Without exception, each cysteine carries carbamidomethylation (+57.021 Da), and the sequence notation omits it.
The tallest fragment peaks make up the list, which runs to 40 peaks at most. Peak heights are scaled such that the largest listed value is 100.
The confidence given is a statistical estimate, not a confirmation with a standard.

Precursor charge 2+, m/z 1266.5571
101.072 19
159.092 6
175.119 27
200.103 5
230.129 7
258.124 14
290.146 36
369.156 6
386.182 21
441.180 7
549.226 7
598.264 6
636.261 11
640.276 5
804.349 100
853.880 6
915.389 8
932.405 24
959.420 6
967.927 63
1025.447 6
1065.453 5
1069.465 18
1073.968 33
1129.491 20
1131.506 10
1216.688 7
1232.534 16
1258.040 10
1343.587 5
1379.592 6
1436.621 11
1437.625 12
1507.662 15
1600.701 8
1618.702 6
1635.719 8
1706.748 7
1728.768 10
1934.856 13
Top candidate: WAQPDPMAQAGFYHQPASSGDDR, probability 0.99
Modified residues: none | Calculated mass: 2531.0924 Da | Precursor error: +2.9 ppm | Matched intensity: 96% | Taxon: Homo sapiens | Residues the ladder does not order: W1-A2, P4-D5, P6-M7, P16-A17, S19-D21
Interpreted peaks:
101.072 19 immonium Q
159.092 6 immonium W
175.119 27 y1
200.103 5 internal-AQ
230.129 7 a2
258.124 14 b2
290.146 36 y2
369.156 6 b3-17
386.182 21 b3
441.180 7 internal-PDPM
549.226 7 y5
598.264 6 b5
636.261 11 y6
640.276 5 internal-PDPMAQ
804.349 100 y8
853.880 6 y16^2
915.389 8 y9-17
932.405 24 y9
959.420 6 y18-17^2
967.927 63 y18^2
1025.447 6 b9
1065.453 5 y20-17^2
1069.465 18 y10
1073.968 33 y20^2
1129.491 20 y21-17^2
1131.506 10 ?
1216.688 7 ?
1232.534 16 y11
1258.040 10 precursor-17^2
1343.587 5 ?
1379.592 6 y12
1436.621 11 y13
1437.625 12 y13 13C
1507.662 15 y14
1600.701 8 b14
1618.702 6 y15-17
1635.719 8 y15
1706.748 7 y16
1728.768 10 b15
1934.856 13 y18

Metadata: Organism: Homo sapiens. Conditions of this sample: material: bladder tissue; method: LC-MS/MS, Q Exactive HF. The protein sample was treated with trypsin for digestion. MS/MS fragmentation: HCD.